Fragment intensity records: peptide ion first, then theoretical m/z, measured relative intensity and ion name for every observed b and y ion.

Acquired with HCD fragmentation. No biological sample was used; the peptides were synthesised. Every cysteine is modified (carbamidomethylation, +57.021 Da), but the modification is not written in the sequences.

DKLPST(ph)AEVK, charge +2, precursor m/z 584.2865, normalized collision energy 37
147.113	29	y1
244.129	89	b2
246.181	36	y2
357.213	100	b3
375.224	11	y3
406.184	9	y7++
446.261	29	y4
526.773	2	y9++
793.349	4	b7
811.360	47	y7
922.392	4	b8
924.444	8	y8

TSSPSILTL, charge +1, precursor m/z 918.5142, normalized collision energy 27
233.150	5	y2
276.119	2	b3
346.234	3	y3
373.172	3	b4
459.318	4	y4
460.204	14	b5
573.288	58	b6
643.403	100	y6
686.372	59	b7
730.435	24	y7
787.420	27	b8

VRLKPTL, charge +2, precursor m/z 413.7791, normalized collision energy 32
132.102	16	y1
233.150	11	y2
249.182	3	b4++
256.177	16	b2
297.708	35	b5++
330.202	24	y3
348.232	20	b6++
369.261	11	b3
497.356	100	b4
571.381	2	y5
594.409	3	b5
695.456	3	b6
727.482	2	y6

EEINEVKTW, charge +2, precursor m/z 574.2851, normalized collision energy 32
205.097	37	y1
259.092	100	b2
306.145	53	y2
372.177	8	b3
388.701	2	y6++
434.240	88	y3
445.243	5	y7++
486.219	3	b4
533.308	49	y4
615.262	9	b5
662.351	28	y5
714.330	3	b6
776.394	68	y6
889.478	25	y7
943.473	6	b8
1018.520	2	y8

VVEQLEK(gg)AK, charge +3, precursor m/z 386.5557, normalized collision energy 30
147.113	19	y1
199.144	62	b2
218.150	41	y2
328.187	16	b3
456.245	23	b4
460.288	100	y3
569.329	6	b5
589.330	75	y4
702.414	59	y5
830.473	15	y6
959.516	9	y7

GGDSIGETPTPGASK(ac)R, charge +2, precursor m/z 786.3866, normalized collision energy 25
175.119	3	y1
230.077	2	b3
317.109	8	b4
345.224	2	y2
428.238	1	y8++
430.193	12	b5
432.257	6	y3
478.762	2	y9++
487.215	3	b6
503.294	1	y4
560.315	2	y5
571.794	1	y11++
616.257	11	b7
628.336	6	y12++
657.368	46	y6
671.852	2	y13++
717.305	25	b8
758.416	4	y7
814.358	2	b9
855.468	100	y8
915.405	14	b10
956.516	42	y9
1085.559	11	y10
1140.517	3	b13
1142.580	60	y11
1255.664	2	y12
1397.654	1	b15

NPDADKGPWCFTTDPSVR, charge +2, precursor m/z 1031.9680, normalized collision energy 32
175.119	18	y1
212.103	7	b2
398.167	6	b4
458.272	100	y4
513.194	6	b5
573.299	2	y5
641.289	6	b6
698.310	8	b7
775.394	4	y7
775.875	6	y13++
833.388	3	y14++
868.907	5	y15++
922.463	6	y8
926.420	3	y16++
974.947	6	y17++
1082.494	5	y9
1365.626	13	y11
1422.647	21	y12
1550.742	3	y13
1605.664	9	b14

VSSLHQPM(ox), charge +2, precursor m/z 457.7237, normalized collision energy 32
166.053	30	y1
187.108	52	b2
263.106	100	y2
391.165	22	y3
408.189	9	y7++
524.283	12	b5
528.224	36	y4
641.308	8	y5
652.341	16	b6
728.340	46	y6
815.372	84	y7

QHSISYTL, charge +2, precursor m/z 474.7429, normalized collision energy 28
132.102	100	y1
233.150	87	y2
266.125	18	b2
353.157	11	b3
358.672	2	b6++
396.213	1	y3
409.196	3	b7++
466.241	12	b4
553.273	29	b5
716.336	52	b6
817.384	30	b7

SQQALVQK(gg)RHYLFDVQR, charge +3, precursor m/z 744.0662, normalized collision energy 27
175.119	8	y1
216.098	30	b2
344.156	11	b3
402.246	20	y3
415.194	14	b4
528.278	5	b5
539.277	4	y8++
617.328	6	y9++
645.855	7	b10++
664.341	6	y5
727.387	11	b11++
738.397	49	y10++
777.425	11	y6
783.929	4	b12++
802.426	28	y11++
851.960	47	y12++
908.502	53	y13++
914.976	14	b14++
940.489	9	y7
944.021	78	y14++
1008.050	100	y15++
1028.540	6	b16++
1077.548	4	y8

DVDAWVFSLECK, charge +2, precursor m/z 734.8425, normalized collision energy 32
147.113	11	y1
215.103	32	b2
307.143	48	y2
330.130	71	b3
401.167	35	b4
436.186	22	y3
549.270	19	y4
587.246	15	b5
636.302	45	y5
686.314	10	b6
783.371	100	y6
882.439	87	y7
1068.518	60	y8
1139.555	16	y9
1254.582	30	y10